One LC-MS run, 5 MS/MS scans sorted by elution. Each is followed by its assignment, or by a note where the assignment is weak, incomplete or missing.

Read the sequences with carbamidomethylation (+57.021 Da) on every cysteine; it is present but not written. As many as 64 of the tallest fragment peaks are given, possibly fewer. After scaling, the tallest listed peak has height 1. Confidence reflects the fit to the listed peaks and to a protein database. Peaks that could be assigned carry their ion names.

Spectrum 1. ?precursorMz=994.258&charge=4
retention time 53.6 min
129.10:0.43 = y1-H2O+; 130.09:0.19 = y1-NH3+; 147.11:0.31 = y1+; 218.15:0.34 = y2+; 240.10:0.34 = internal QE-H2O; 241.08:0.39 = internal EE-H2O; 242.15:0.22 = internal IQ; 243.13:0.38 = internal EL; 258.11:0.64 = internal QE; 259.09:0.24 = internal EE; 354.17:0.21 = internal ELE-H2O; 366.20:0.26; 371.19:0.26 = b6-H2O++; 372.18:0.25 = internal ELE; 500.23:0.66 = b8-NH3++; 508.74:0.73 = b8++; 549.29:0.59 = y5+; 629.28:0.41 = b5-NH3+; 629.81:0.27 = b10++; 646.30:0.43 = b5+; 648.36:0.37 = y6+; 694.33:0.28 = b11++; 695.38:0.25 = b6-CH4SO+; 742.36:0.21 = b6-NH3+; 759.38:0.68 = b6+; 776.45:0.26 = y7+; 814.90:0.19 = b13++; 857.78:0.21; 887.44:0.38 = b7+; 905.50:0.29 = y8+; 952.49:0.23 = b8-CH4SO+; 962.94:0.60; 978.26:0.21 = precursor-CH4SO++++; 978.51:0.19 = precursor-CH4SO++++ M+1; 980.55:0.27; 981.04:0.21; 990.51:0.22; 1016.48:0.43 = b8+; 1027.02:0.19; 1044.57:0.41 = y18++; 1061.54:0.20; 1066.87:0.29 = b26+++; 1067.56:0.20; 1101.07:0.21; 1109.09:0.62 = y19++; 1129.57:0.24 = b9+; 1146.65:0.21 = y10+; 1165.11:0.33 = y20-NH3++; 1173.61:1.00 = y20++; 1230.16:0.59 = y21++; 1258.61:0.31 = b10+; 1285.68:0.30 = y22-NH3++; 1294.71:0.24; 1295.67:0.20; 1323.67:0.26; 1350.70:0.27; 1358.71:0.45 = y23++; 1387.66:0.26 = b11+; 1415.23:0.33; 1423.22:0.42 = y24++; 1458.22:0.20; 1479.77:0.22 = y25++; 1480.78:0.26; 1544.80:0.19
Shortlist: {"KM(+15.99)QQNIQELEEQLEEEESARQKLQLEKVTTEAK": 0.99}
PTMs: oxidation on M2; Species: Homo sapiens; Precursor neutral mass: 3973.003 Da

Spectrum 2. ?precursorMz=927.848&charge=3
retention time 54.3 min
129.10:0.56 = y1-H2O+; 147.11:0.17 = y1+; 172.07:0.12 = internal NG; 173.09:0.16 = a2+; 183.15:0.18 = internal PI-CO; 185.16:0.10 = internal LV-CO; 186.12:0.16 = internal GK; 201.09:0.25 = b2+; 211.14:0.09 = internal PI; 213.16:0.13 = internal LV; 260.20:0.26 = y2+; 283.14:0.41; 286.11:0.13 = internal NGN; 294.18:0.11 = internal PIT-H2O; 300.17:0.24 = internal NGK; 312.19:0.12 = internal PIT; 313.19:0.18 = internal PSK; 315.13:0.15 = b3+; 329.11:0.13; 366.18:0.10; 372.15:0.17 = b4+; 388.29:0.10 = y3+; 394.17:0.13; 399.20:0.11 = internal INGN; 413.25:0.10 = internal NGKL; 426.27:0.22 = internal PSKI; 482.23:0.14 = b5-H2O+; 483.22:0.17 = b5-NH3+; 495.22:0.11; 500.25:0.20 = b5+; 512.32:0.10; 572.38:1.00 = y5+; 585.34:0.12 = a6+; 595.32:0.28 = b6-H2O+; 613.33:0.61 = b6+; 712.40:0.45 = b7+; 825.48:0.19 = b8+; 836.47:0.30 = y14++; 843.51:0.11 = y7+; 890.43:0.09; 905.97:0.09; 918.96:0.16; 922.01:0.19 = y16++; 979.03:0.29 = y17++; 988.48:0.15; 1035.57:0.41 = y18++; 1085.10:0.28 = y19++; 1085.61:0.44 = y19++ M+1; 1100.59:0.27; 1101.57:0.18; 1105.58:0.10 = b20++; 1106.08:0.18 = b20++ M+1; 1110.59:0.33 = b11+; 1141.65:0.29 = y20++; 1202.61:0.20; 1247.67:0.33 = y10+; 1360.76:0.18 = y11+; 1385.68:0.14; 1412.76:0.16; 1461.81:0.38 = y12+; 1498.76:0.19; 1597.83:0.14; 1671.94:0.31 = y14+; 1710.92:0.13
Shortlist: {"AENGKLVINGNPITIFQERDPSKIK": 0.99}
PTMs: none; Species: Homo sapiens; Precursor neutral mass: 2780.522 Da

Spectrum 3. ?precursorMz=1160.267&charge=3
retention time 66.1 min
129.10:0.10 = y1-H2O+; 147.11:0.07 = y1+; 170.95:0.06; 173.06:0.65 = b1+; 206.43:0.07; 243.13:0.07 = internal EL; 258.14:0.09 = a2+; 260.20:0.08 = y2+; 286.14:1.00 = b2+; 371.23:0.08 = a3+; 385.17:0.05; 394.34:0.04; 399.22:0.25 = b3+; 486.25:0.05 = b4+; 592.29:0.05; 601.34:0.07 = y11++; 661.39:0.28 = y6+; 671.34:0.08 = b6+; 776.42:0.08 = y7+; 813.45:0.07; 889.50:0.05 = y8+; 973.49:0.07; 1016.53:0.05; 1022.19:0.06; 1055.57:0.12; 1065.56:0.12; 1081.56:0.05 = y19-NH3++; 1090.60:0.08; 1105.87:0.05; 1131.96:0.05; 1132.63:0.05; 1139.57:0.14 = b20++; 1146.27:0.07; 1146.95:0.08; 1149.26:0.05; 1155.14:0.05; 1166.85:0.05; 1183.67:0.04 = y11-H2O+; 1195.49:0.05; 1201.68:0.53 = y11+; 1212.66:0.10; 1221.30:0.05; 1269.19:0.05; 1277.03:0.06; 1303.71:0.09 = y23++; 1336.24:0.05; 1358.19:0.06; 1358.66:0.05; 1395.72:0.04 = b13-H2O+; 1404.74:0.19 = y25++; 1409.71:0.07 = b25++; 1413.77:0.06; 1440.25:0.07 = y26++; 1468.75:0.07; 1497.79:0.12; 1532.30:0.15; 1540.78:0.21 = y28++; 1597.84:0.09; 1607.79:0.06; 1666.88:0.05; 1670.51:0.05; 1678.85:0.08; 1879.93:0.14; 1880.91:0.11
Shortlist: {"(+43.01)-ELISNASDALDKIRYESLTDPSKLDSGKELK": 0.90}
PTMs: carbamylation on the N-terminus; Precursor neutral mass: 3477.779 Da

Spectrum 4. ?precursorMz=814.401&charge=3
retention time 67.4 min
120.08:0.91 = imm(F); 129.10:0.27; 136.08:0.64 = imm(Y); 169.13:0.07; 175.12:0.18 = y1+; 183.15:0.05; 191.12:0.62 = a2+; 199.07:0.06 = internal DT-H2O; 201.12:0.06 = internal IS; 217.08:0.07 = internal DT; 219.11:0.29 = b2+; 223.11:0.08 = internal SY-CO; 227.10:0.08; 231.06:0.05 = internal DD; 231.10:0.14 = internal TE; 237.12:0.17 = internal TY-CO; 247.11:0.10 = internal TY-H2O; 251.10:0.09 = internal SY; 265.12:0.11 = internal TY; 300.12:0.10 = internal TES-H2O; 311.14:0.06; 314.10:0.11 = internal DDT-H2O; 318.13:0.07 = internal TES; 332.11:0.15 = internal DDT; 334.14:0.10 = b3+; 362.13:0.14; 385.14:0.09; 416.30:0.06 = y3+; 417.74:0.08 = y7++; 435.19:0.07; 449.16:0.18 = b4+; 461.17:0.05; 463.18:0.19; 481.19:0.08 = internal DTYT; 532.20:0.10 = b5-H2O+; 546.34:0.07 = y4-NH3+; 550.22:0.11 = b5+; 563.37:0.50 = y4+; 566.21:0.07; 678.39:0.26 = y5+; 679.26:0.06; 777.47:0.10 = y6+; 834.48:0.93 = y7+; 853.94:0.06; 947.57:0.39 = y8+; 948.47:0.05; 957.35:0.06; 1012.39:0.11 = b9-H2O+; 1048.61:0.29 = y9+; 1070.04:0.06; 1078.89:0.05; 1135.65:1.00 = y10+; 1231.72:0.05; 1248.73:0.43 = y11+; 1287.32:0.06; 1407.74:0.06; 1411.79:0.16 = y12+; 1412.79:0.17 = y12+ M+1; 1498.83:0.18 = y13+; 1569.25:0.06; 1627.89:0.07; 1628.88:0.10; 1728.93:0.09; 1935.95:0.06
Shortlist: {"FADDTYTESYISTIGVDFKIR": 0.99}
PTMs: none; Precursor neutral mass: 2440.181 Da

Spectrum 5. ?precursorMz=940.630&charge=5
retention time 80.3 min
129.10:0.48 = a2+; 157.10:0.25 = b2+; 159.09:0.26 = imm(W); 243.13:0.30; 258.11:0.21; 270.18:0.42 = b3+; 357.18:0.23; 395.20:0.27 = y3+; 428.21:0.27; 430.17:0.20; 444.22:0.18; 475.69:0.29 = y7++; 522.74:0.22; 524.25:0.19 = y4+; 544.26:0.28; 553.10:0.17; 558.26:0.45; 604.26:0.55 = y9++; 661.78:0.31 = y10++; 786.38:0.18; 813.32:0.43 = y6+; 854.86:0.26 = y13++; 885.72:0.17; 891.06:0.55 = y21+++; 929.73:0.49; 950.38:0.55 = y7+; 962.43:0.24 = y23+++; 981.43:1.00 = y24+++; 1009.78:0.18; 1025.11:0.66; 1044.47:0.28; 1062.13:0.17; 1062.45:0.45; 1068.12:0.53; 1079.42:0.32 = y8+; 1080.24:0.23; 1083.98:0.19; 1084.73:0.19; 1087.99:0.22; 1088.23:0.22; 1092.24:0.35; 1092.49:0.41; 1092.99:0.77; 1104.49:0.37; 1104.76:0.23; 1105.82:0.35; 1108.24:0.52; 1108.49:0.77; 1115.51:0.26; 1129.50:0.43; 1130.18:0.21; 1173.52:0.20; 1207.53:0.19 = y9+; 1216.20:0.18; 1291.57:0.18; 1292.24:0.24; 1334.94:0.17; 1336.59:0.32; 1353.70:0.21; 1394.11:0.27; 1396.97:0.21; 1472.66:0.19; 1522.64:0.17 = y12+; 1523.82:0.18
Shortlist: {"GVIPMNAKDLEEALEM(+15.99)GVDWSLREGYAWAEDKEHCEEYGR": 0.50, "GVIPM(+15.99)NAKDLEEALEMGVDWSLREGYAWAEDKEHCEEYGR": 0.40}
Species: Homo sapiens; Precursor neutral mass: 4698.114 Da

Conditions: Sample source (organism): Homo sapiens. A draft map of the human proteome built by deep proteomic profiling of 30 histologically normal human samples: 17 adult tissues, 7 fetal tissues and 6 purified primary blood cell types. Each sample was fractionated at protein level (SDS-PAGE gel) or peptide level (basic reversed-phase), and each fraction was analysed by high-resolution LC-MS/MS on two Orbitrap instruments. Recorded for this sample: clinical group: histologically normal; time: fetal; material: ovary; extract: basic reversed-phase peptide fractionation; method: basic reversed-phase fractionation, LTQ Orbitrap Elite; fraction: 14. The sample was digested using trypsin. Fragment ions were generated by HCD.